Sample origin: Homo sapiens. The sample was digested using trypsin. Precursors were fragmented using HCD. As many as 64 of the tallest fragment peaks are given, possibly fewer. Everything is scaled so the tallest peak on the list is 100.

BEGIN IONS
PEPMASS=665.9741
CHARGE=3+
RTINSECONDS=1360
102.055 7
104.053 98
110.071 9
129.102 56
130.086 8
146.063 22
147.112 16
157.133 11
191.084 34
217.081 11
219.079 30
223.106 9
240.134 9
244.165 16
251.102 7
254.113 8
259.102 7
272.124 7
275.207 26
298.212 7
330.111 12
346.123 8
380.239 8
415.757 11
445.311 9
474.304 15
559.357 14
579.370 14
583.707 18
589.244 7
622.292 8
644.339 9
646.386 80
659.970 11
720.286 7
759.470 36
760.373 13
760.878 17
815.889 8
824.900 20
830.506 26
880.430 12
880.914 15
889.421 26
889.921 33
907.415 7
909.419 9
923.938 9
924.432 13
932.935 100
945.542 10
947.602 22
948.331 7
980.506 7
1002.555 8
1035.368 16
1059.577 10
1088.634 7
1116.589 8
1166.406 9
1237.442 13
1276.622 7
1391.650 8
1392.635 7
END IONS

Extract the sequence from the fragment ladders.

The precursor ion (m/z 665.9741, charge 3+) has a neutral mass of 1994.900 Da.

y ladder from the C-terminus, baseline water + proton = 19.018:
y1 147.112: +128.094 = K
y2 275.207: +128.095 = K
y4 445.311: +170.104 = possibly A + V, or G + L/I
y5 559.357: +114.046 = N
y6 646.386: +87.029 = S
y7 759.470: +113.084 = L/I
y8 830.506: +71.036 = A
y9 945.542: +115.036 = D
y10 1002.555: +57.013 = G
y11 1059.577: +57.022 = G
y12 1116.589: +57.012 = G
y13 1276.622: +160.033 = C(+57.02)
y14 1391.650: +115.028 = D
End of the y ladder to MH+: 604.26 = a gap, left open

Starting from a proton (1.007), the b series reads from the N-terminus:
b2 219.079: +218.072 = possibly A + M(+15.99), or M + S
b(n) 720.286: +501.207 = a gap, left open
b(n) 1166.406: +446.120 = a gap, left open
b(n) 1237.442: +71.036 = A

Across the two ladders, b 219.079 to the complement of y 1391.650: 386.19 = a gap, left open

Together the steps give {218.072}{386.19}DC[Carbamidomethyl]GGGDALSN{170.104}KK, with each open stretch written as its mass. Mass does not tell L from I, so L stands for either.

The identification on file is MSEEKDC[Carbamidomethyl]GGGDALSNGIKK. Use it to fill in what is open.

MS accounts for the 218.072 gap (calc. 218.073).
EEK accounts for the 386.19 gap (calc. 386.180).
GI accounts for the 170.104 gap (calc. 170.106).
Calculated mass 1994.904 Da; observed 1994.900 Da.

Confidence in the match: 99%
Fragment matches: 102.055 [imm. E], 104.053 [imm. M], 129.102 [y1-H2O], 130.086 [y1-NH3], 147.112 [y1], 191.084 [a2], 217.081 [internal SE], 219.079 [b2], 259.102 [internal SNG], 275.207 [y2], 330.111 [b3-H2O], 346.123 [internal SEE], 380.239 [y7 2+], 415.757 [y8 2+], 445.311 [y4], 559.357 [y5], 583.707 [b11 2+], 622.292 [y18 3+], 646.386 [y6], 659.970 [prec-H2O 3+], 720.286 [b6], 759.470 [y7], 760.373 [y15 2+], 760.878 [y15 2+ M+1], 815.889 [y16-H2O 2+], 824.900 [y16 2+], 830.506 [y8], 880.914 [y17-NH3 2+], 889.421 [y17 2+], 889.921 [y17 2+ M+1], 923.938 [y18-H2O 2+], 924.432 [y18-NH3 2+], 932.935 [y18 2+], 945.542 [y9], 1002.555 [y10], 1059.577 [y11], 1116.589 [y12], 1166.406 [b11], 1237.442 [b12], 1276.622 [y13], 1391.650 [y14]